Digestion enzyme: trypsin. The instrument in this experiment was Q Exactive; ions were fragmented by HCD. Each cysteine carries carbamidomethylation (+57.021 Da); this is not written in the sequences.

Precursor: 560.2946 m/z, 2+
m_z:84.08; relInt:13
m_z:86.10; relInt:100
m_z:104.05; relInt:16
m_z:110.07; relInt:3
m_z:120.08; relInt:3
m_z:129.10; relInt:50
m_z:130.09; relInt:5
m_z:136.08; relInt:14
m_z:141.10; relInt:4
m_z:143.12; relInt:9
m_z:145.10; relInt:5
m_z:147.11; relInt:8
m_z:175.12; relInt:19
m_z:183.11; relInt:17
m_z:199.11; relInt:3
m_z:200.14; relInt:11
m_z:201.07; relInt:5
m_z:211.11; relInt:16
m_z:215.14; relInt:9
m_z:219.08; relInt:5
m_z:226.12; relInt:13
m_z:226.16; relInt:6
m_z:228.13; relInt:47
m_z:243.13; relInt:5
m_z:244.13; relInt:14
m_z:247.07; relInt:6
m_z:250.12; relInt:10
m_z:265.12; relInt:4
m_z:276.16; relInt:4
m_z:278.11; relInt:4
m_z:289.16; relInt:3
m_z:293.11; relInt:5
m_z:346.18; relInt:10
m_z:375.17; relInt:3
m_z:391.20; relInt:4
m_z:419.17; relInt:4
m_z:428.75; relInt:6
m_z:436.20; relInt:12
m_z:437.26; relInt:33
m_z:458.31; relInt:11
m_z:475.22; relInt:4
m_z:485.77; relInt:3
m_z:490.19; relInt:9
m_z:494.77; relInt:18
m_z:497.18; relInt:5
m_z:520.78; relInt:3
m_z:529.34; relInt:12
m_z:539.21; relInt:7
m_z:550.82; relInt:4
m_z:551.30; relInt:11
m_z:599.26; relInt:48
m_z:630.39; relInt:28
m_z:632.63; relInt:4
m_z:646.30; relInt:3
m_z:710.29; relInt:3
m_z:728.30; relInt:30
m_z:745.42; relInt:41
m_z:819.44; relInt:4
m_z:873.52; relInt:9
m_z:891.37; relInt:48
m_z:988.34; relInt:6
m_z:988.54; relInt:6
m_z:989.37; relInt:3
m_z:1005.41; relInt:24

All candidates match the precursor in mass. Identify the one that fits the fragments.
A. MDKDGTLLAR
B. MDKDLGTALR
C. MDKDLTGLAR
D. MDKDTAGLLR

The answer is D. How many b and y ions does each candidate match? 10 for A, 10 for B, 10 for C and 12 for D.

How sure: 99%
Explained peaks: imm K-17 (84.08) | imm L/I (86.10) | imm M (104.05) | y1 (175.12) | a2 (219.08) | b2 (247.07) | b3 (375.17) | y8-17(2+) (428.75) | y8(2+) (437.26) | y4 (458.31) | y9-18(2+) (485.77) | b4 (490.19) | y9(2+) (494.77) | y5 (529.34) | y6 (630.39) | y7 (745.42) | y8 (873.52) | y9 (988.54)
Likely co-fragmented peptide: INYEYCTR [z=2] - b2 (228.13) | y2 (276.16) | b3 (391.20) | y3 (436.20) | y4 (599.26) | y5 (728.30) | y6 (891.37) | y7 (1005.41)